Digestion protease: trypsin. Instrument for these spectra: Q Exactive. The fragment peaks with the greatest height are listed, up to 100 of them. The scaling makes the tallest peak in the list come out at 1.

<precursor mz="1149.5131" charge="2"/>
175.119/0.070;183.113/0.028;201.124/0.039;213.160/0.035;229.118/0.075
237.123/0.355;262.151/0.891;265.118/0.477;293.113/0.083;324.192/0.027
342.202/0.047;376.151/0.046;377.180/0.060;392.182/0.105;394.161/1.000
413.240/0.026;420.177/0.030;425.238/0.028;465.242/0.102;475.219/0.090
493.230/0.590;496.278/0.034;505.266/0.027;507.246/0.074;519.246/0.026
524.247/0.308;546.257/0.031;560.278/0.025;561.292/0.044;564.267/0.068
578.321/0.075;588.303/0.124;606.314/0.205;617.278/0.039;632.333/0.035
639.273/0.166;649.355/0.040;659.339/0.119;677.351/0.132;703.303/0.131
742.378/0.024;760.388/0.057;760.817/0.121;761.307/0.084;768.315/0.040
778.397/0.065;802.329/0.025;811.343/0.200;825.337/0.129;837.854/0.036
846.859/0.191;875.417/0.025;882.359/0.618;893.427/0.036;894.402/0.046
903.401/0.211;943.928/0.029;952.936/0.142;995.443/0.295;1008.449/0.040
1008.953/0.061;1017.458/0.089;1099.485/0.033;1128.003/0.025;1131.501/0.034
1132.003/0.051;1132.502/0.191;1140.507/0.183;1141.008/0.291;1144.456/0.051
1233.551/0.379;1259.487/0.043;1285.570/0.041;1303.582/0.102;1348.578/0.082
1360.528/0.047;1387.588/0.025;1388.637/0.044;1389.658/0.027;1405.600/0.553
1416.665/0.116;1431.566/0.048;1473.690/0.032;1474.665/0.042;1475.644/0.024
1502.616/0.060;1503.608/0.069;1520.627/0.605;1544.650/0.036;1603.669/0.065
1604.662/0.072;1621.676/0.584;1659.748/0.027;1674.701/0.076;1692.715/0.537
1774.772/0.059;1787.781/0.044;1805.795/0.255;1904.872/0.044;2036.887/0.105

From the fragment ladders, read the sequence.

The neutral mass of the precursor (m/z 1149.5131, 2+) is 2297.012 Da.

y series, C-terminal residue first, counted from water plus a proton (19.018):
y1 175.119: +156.101 = R
y2 262.151: +87.032 = S
y3 377.180: +115.029 = D
y4 524.247: +147.067 = F
y5 639.273: +115.026 = D
y6 768.315: +129.042 = E
y7 825.337: +57.022 = G
y8 882.359: +57.022 = G
y9 995.443: +113.084 = L/I
y10 1132.502: +137.059 = H
y11 1233.551: +101.049 = T
y12 1348.578: +115.027 = D
y13 1405.600: +57.022 = G
y14 1520.627: +115.027 = maybe D
y15 1621.676: +101.049 = T
y16 1692.715: +71.039 = A
y17 1805.795: +113.080 = L/I
y18 1904.872: +99.077 = V
Step from the last y ion to MH+: 393.15 = a gap, left open

Reading the b ions from the N-terminus, with a proton (1.007) as the start:
b2 265.118: +264.111 = maybe T + Y; order not shown
b3 394.161: +129.043 = E
b4 493.230: +99.069 = V
b5 606.314: +113.084 = L/I
b6 677.351: +71.037 = A
b7 778.397: +101.046 = T
b8 893.427: +115.030 = maybe D
b? 1303.582: +410.155 = a gap, left open
b? 1416.665: +113.083 = L/I
b? 1473.690: +57.025 = G
b? 1659.748: +186.058 = maybe A + D, or E + G; order not shown
b? 1774.772: +115.024 = D
b? 2036.887: +262.115 = maybe D + F, or V + Y; order not shown
Last b -> MH+ - H2O (whole peptide): 243.12 = maybe D + K, or R + S; order not shown

Together the steps give (264.111 Da)EVLAT(115.030 Da)GDTHLGGEDFDSR, with each open stretch written as its mass. L = Leu or Ile.

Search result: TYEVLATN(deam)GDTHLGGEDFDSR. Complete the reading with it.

264.111: TY, 264.111 by calculation
115.030: N(deam), 115.027 by calculation
Peptide mass: 2297.008 Da (calculated).

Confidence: near certain, 99%
Peak assignments: y1 at 175.119 | y2 at 262.151 | y3 at 377.180 | y4 at 524.247 | y5 at 639.273 | y6 at 768.315 | y7 at 825.337 | y8 at 882.359 | y9 at 995.443 | y10 at 1132.502 | y11 at 1233.551 | y11++ at 617.278 | y12 at 1348.578 | y13 at 1405.600 | y13++ at 703.303 | y14 at 1520.627 | y14++ at 760.817 | y15 at 1621.676 | y15++ at 811.343 | y16 at 1692.715 | y16++ at 846.859 | y17 at 1805.795 | y17++ at 903.401 | y18 at 1904.872 | y18++ at 952.936 | y19++ at 1017.458 | b2 at 265.118 | b3 at 394.161 | b4 at 493.230 | b5 at 606.314 | b6 at 677.351 | b7 at 778.397 | b8 at 893.427 | b12 at 1303.582 | b13 at 1416.665 | b14 at 1473.690 | b16 at 1659.748 | b17 at 1774.772 | b19 at 2036.887 | y13-H2O at 1387.588 | y14-H2O at 1502.616 | y14-NH3 at 1503.608 | y15-H2O at 1603.669 | y15-H2O++ at 802.329 | y16-H2O at 1674.701 | y16-H2O++ at 837.854 | y17-H2O at 1787.781 | y17-H2O++ at 894.402 | y18-H2O++ at 943.928 | y19-H2O++ at 1008.449 | b3-H2O at 376.151 | b4-H2O at 475.219 | b5-H2O at 588.303 | b6-H2O at 659.339 | b7-H2O at 760.388 | b8-H2O at 875.417 | b12-H2O at 1285.570 | a2 at 237.123 | a4 at 465.242 | a5 at 578.321 | a6 at 649.355 | parent-H2O++ at 1140.507 | parent-NH3++ at 1141.008 | int EV-CO at 201.124 | int VL at 213.160 | int EV at 229.118 | int YE at 293.113 | int EVL-H2O at 324.192 | int EVL at 342.202 | int YEV at 392.182 | int EVLA at 413.240 | int YEVL at 505.266 | y14++ isotope at 761.307 | y19-H2O++ isotope at 1008.953 | y15-H2O isotope at 1604.662